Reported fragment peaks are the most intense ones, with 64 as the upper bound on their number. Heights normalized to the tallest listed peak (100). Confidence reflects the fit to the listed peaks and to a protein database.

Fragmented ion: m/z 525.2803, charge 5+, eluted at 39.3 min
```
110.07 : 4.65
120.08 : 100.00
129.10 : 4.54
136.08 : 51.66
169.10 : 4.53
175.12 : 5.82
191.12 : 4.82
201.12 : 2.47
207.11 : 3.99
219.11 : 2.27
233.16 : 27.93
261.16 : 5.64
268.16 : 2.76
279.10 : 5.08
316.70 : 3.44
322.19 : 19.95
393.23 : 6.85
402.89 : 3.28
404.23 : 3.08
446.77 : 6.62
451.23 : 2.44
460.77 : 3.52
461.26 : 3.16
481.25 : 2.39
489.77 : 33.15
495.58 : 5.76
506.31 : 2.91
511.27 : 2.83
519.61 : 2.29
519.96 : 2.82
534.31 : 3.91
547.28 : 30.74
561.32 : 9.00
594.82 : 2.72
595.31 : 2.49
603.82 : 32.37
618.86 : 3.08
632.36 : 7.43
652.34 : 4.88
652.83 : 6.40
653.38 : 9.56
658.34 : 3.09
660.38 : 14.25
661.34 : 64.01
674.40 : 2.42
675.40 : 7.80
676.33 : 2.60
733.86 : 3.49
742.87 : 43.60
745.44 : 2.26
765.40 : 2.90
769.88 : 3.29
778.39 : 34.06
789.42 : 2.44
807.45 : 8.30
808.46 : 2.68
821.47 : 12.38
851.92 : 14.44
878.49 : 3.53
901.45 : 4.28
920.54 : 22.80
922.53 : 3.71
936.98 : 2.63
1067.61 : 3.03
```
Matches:
* FILAHAPAVFAYDLDGRWKEFR, probability 99%
PTMs: none
Chemical formula: C126H180N32O30
Mass error: +4.1 ppm
Protein: Glycosyl hydrolase family 98 putative carbohydrate binding module (Amuc_1438, B2UKY7)
Taxon: Akkermansia muciniphila
Stretches of unproven order: F1-I2, L3-A6, W18-K19
Matched peaks:
- 175.12: y1
- 322.19: y2
- 451.23: y3
- 765.40: y5
- 461.26: y6 2+
- 489.77: y7 2+
- 547.28: y8 2+
- 603.82: y9 2+
- 402.89: y9 3+
- 661.34: y10 2+
- 742.87: y11 2+
- 495.58: y11 3+
- 778.39: y12 2+
- 851.92: y13 2+
- 901.45: y14 2+
- 936.98: y15 2+
- 261.16: b2
- 653.38: b6
- 821.47: b8
- 920.54: b9
- 460.77: b9 2+
- 1067.61: b10
- 534.31: b10 2+
- 561.32: y4-H2O
- 481.25: y7-NH3 2+
- 594.82: y9-H2O 2+
- 595.31: y9-NH3 2+
- 652.34: y10-H2O 2+
- 652.83: y10-NH3 2+
- 733.86: y11-H2O 2+
- 769.88: y12-NH3 2+
- 233.16: a2
- 169.10: int(AP)
- 191.12: int(FA-CO)
- 219.11: int(FA)
- 268.16: int(PAV)
- 279.10: int(YD)
- 393.23: int(LAHA)
- 110.07: imm. H
- 120.08: imm. F
- 136.08: imm. Y

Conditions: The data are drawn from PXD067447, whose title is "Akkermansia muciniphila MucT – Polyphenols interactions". Organism(s): Akkermansia muciniphila ATCC BAA-835. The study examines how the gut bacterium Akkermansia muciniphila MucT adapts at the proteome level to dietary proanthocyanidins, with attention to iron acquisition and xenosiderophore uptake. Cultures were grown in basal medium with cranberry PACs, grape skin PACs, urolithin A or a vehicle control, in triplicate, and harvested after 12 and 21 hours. Sample details: strain: MucT (ATCC BAA-835); material: cells; medium: basal medium; treatment: vehicle control; time: 21 h. Proteolysis: trypsin. How were the spectra acquired? On Orbitrap Exploris 480, using HCD.